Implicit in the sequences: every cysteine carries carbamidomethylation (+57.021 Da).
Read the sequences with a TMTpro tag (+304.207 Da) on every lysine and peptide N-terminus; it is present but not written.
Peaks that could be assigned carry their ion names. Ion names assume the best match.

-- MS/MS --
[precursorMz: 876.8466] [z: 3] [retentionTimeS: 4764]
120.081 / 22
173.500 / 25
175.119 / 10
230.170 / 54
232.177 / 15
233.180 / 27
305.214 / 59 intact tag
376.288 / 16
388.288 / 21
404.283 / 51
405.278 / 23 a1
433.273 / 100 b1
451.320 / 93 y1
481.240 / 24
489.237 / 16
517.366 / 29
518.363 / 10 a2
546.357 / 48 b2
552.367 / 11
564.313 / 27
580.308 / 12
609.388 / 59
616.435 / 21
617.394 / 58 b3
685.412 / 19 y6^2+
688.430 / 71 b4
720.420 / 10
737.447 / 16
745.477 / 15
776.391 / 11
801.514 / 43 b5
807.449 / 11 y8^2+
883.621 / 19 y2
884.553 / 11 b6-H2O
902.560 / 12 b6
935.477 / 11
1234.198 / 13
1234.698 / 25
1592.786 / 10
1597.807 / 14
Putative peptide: QLAALTLEDEEEVKK (confidence 99%)
PTMs: only the fixed ones | Molecular formula: C98[13C]21H201N21[15N]6O37 | Calculated monoisotopic mass: 2627.5203 Da | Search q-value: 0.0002 | Taxon: Rattus norvegicus | Residues whose order the peaks leave open: E8-D9, E10-V13

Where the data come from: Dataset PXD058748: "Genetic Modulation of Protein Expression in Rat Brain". Species: Rattus norvegicus. Sample conditions: material: whole brain. Cleavage enzyme: trypsin. Run on Orbitrap Fusion, fragmented with HCD.